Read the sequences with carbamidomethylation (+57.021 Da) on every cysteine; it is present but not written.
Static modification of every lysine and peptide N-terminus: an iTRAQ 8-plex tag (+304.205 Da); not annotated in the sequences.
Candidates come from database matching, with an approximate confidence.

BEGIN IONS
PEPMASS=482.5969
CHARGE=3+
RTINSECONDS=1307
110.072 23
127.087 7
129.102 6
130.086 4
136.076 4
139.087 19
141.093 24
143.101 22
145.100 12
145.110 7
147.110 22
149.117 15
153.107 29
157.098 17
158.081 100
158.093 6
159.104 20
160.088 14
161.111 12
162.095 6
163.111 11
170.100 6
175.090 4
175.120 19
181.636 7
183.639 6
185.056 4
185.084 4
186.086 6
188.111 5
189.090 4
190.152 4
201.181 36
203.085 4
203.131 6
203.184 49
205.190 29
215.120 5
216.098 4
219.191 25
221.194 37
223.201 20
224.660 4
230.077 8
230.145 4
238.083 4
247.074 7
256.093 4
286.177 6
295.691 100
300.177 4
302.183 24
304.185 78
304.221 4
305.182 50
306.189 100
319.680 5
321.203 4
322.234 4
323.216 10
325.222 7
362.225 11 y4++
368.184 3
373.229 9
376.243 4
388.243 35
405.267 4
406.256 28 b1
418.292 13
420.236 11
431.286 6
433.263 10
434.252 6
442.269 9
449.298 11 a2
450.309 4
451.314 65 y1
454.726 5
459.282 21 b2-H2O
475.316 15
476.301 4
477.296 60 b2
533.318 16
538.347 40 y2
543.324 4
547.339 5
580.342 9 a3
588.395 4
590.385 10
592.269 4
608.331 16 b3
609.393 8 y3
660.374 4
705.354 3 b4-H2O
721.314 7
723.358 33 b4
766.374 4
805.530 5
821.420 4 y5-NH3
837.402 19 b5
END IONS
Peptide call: TAMDNASK
How sure: almost certain
Competing matches: -
Explained intensity: 20%; Bonds covered: 7 of 7; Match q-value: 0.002; Source protein: ATP synthase subunit gamma (ATP5C1, A0A0B8RW24); Protein positions: 255-262; Taxon: Sus scrofa; Neutral mass: 1444.769 Da; Cleavage: one end was not made by the enzyme; Order not shown by the fragments: none

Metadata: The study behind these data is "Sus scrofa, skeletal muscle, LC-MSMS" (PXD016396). The sample material stems from Sus scrofa domesticus. The sample: run type: fraction series; strain: Duroc x Landrace x Large White crossbred; material: longissimus dorsi skeletal muscle; multiplexed diets: control (1.31% lysine), lysine deficiency (0.83% lysine), lysine rescue, pooled reference; fraction: 8. For digestion, trypsin was used. Spectra were recorded on Orbitrap Fusion using HCD fragmentation.